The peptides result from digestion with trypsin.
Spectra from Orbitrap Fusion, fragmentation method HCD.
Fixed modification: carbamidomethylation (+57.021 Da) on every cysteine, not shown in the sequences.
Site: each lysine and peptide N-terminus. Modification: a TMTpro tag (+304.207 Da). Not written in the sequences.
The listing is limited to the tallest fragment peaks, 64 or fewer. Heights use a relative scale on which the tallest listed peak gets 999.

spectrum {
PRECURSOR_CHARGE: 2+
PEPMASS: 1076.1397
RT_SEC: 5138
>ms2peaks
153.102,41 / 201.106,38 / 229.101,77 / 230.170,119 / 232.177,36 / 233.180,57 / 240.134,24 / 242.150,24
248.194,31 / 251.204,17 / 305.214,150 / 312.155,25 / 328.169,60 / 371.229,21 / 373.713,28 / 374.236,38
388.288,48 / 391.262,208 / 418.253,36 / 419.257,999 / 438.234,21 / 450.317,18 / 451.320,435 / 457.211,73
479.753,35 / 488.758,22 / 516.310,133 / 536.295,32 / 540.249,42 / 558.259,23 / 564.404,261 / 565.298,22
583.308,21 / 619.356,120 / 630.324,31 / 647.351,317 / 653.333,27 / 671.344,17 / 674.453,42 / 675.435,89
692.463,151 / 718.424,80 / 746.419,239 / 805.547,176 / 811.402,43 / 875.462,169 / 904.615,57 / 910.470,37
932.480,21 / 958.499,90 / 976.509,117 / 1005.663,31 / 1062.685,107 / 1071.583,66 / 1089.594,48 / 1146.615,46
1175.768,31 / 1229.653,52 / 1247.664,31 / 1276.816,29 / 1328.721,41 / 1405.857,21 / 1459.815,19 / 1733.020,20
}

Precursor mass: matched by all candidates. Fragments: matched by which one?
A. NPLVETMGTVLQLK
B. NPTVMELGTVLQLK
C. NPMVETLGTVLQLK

Candidate C.

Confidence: 0.99
Peak identities: 451.320 is y1 | 564.404 is y2 | 692.463 is y3 | 805.547 is y4 | 904.615 is y5 | 1005.663 is y6 | 1062.685 is y7 | 1175.768 is y8 | 1276.816 is y9 | 1405.857 is y10 | 1733.020 is y13 | 419.257 is b1 | 516.310 is b2 | 647.351 is b3 | 746.419 is b4 | 875.462 is b5 | 976.509 is b6 | 1089.594 is b7 | 1146.615 is b8 | 1247.664 is b9 | 1459.815 is b11 | 674.453 is y3-H2O | 675.435 is y3-NH3 | 630.324 is b3-NH3 | 958.499 is b6-H2O | 1071.583 is b7-H2O | 1229.653 is b9-H2O | 1328.721 is b10-H2O | 391.262 is a1 | 619.356 is a3 | 718.424 is a4 | 201.106 is PM-CO internal | 229.101 is PM internal | 242.150 is LQ internal | 328.169 is PMV internal | 371.229 is LGTV internal | 457.211 is PMVE internal | 558.259 is PMVET internal | 671.344 is PMVETL internal | 305.214 is cleaved tag